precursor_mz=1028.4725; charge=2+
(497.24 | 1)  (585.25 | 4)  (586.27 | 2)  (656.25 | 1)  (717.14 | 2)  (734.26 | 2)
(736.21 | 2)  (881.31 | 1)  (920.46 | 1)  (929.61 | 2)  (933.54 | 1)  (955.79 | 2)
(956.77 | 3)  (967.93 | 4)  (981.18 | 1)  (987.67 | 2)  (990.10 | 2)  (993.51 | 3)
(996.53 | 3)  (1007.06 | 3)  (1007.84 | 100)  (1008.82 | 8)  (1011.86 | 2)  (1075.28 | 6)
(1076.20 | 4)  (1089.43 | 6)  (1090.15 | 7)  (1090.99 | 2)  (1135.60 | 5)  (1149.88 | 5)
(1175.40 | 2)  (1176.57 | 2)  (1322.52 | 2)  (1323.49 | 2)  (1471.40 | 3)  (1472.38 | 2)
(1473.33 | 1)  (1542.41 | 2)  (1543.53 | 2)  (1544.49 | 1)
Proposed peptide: (cam)-AANEAGYFNEEM(ox)APIEVK (prob. 30%)
Measured neutral mass: 2054.930 Da
Peak annotations:
y5	585.25
y5 iso1	586.27
y6	656.25
b7-NH3	717.14
y10	1175.40
y10 iso1	1176.57
b13	1471.40
b13 iso1	1472.38

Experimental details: Sample details: material: liver. The peptides come from proteins digested with trypsin. Fragmentation mode: CID. Fragment masses are of low resolution, good to about 0.5 m/z.